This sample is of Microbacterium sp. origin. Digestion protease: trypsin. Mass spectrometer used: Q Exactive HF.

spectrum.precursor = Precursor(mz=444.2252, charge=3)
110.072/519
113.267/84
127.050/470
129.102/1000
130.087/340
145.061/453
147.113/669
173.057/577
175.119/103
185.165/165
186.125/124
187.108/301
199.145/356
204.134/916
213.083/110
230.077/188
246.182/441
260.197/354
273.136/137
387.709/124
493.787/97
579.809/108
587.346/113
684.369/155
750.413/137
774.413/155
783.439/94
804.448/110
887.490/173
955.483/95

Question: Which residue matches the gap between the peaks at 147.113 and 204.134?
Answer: The observed gap, 57.021, agrees with the residue mass of glycine (G), 57.021.

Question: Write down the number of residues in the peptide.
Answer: It has 13 residues.

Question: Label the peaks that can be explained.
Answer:
y1 +K: 147.113
y2 +G: 204.134
y7: 774.413
y7++: 387.709
y8 +I: 887.490
y9++ +V: 493.787
y11++ +GD: 579.809
b2 +DG: 173.057
b3 +G: 230.077
y1-H2O: 129.102
y1-NH3: 130.087
y2-H2O: 186.125
y2-NH3: 187.108
a2: 145.061

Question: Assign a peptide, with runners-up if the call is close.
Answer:
1. DGGDVIVRDAEGK, 99%

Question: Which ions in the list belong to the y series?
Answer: y1, y2, y7, y8, y9 and y11.

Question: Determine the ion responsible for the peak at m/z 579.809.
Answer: Assignment for m/z 579.809: y11++, i.e. the last 11 residues (GDVIVRDAEGK), charge 2+.